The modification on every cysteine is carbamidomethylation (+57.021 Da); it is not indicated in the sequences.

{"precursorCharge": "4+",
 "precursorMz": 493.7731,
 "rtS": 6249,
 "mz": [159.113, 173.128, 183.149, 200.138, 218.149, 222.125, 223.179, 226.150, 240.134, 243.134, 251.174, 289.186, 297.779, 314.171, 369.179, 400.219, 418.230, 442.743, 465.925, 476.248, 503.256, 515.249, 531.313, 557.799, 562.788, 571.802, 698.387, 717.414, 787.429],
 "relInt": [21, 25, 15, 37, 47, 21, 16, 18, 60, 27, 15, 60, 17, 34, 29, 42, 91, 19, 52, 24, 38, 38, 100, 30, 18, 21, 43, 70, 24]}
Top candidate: [-18.0106]-EKEFGDKVNLLSVLEAAK (more likely than not, 70%)
Annotated peaks: 200.138 = y2-H2O; 218.149 = y2; 222.125 = b2-H2O; 240.134 = b2; 243.134 = int. LE; 289.186 = y3; 314.171 = int. LEA; 369.179 = b3; 400.219 = y4-H2O; 418.230 = y4; 515.249 = b9 2+; 531.313 = y5; 562.788 = b10-H2O 2+; 571.802 = b10 2+; 717.414 = y7

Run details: The sample was sourced from Homo sapiens. The sample: material: retinal pigment epithelium, organelle-enriched fraction; clinical group: early AMD (Minnesota Grading System stage 2). Digestion was done with trypsin. The spectra were recorded on Orbitrap Fusion Lumos.